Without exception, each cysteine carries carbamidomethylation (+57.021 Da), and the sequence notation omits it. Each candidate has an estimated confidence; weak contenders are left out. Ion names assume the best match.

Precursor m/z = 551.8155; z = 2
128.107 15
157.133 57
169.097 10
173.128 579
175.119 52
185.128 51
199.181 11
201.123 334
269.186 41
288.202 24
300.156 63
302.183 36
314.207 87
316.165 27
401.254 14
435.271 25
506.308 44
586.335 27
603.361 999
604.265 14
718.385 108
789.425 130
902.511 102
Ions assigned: 175.119 is y1; 288.202 is y2; 435.271 is y3; 506.308 is y4; 603.361 is y5; 302.183 is y5^2; 718.385 is y6; 789.425 is y7; 902.511 is y8; 201.123 is b2; 314.207 is b3; 586.335 is y5-NH3; 173.128 is a2; 157.133 is internal LA-CO; 169.097 is internal PA; 185.128 is internal LA; 300.156 is internal LAD; 316.165 is internal PAF
Candidate: SLLADPAFIR
Assignment confidence: secure, 99%
Modifications: none
Elemental formula: C51H83N13O14
Share of listed intensity explained: 97%
Backbone bonds with an ion: 8 of 9
From protein: Branched-chain-amino-acid aminotransferase, mitochondrial (BCAT2, O15382)
Residues: 210-219
Organism: Homo sapiens
Measured neutral mass: 1101.616 Da
Residues whose order the peaks leave open: S1-L2

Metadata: Sample species: Homo sapiens. How were the ions fragmented? By HCD.